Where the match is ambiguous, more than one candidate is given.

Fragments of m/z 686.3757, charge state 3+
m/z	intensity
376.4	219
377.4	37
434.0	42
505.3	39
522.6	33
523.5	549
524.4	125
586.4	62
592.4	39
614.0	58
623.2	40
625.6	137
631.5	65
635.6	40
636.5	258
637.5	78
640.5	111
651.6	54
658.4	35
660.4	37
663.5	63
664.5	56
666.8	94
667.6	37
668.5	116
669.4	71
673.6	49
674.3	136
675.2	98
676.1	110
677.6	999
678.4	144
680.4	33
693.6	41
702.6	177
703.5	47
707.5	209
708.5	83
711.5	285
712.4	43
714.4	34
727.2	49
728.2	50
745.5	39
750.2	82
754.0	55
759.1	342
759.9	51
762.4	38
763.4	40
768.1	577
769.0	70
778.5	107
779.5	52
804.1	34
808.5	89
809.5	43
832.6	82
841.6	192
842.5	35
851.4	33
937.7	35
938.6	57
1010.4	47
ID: TSFDK[TMT6plex]PDQMAALFK[TMT6plex]
Estimated probability: 99%
Lower-ranked matches: none found
Modifications: a TMT 6/10/11-plex tag on K5 and a TMT 6/10/11-plex tag on K14; Elemental formula: C88[13C]8H151N19[15N]2O26S; Mass error: -0.8 ppm; Backbone bonds with an ion: 7 of 13; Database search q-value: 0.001; Organism: Homo sapiens; Precursor neutral mass: 2056.105 Da
Identified fragments: 768.1 b12^2, 523.5 y2, 759.1 b12-H2O^2, 711.5 b11^2, 636.5 y3, 376.4 y1, 707.5 y4, 841.6 b13^2, 702.6 b11-H2O^2, 625.6 y9^2, 524.4 y2+i, 640.5 b9^2, 676.1 b10^2, 778.5 y5, 808.5 b5, 708.5 y4+i, 832.6 b13-H2O^2, 637.5 y3+i, 779.5 y5+i, 809.5 b5+i, 505.3 y2-H2O, 377.4 y1+i, 804.1 y10^2

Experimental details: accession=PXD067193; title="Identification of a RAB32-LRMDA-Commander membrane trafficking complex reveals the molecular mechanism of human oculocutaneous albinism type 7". Sampled organism(s): Homo sapiens. GFP-trap pulldowns from stably transduced cells; on-bead reduction, alkylation, trypsin digestion; TMT 10plex/TMTpro16 labelling, pooling, high-pH RP fractionation; nano-LC Orbitrap Fusion SPS-MS3 data-dependent acquisition; Proteome Discoverer quantification. Recorded for this sample: material: GFP-trap pulldown from cultured cells; treatment: GFP-trap pull-down; method: TMT 10plex, high-pH fractionated, SPS-MS3, Proteome Discoverer result file. The proteins underwent trypsin digestion. Fragmentation was carried out by CID. MS2 resolution: low (0.5 m/z tolerance).